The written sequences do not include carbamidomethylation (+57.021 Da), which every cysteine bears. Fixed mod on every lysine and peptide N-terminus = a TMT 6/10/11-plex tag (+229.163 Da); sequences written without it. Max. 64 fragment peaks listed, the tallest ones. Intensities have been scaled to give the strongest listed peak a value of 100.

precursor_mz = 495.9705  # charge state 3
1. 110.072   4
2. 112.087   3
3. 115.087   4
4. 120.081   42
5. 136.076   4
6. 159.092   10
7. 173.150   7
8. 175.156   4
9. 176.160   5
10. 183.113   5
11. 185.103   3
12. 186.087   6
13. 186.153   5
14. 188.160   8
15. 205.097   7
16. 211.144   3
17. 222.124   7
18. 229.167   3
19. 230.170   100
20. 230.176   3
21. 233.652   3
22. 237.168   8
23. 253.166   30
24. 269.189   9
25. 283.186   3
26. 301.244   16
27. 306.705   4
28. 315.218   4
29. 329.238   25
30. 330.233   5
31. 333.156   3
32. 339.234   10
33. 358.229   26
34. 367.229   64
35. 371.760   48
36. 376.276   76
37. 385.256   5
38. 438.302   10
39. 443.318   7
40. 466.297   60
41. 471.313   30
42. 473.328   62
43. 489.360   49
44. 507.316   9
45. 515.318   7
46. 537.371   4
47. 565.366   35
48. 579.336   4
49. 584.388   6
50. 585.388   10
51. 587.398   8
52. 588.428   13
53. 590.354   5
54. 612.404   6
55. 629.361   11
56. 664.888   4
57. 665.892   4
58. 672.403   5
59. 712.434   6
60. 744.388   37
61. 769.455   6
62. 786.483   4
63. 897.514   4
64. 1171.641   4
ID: VWNDLRPK
ID confidence: secure, 99%
Mods: only the fixed ones | Formula: C63[13C]8H114N16[15N]2O16 | Calculated monoisotopic mass: 1484.8869 Da | Precursor error: +1.8 ppm | Explained intensity: 43% | Cleavages seen: 7 of 7 | Precursor neutral mass: 1484.890 Da
Annotated peaks: imm R-NH3 112.09, imm W 159.09, intact tag 230.17, y2++ 237.17, a1+ 301.24, y3-NH3++ 306.71, y3++ 315.22, b1+ 329.24, y4++ 371.76, y1+ 376.28, y2+ 473.33, b2+ 515.32, y7++ 579.34, y3-NH3+ 612.40, b3+ 629.36, b4+ 744.39

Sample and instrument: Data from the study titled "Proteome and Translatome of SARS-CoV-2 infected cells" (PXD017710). The sample material stems from Homo sapiens. Methanol/chloroform precipitation, urea lysis, LysC/trypsin digestion, C18 SepPak desalting, TMT labelling, pooling, high-pH reversed-phase fractionation (8 fractions); Q Exactive HF. The sample: run type: fraction series; material: cells; fraction: 7. The protease here was trypsin. Run on Q Exactive HF, fragmented with HCD.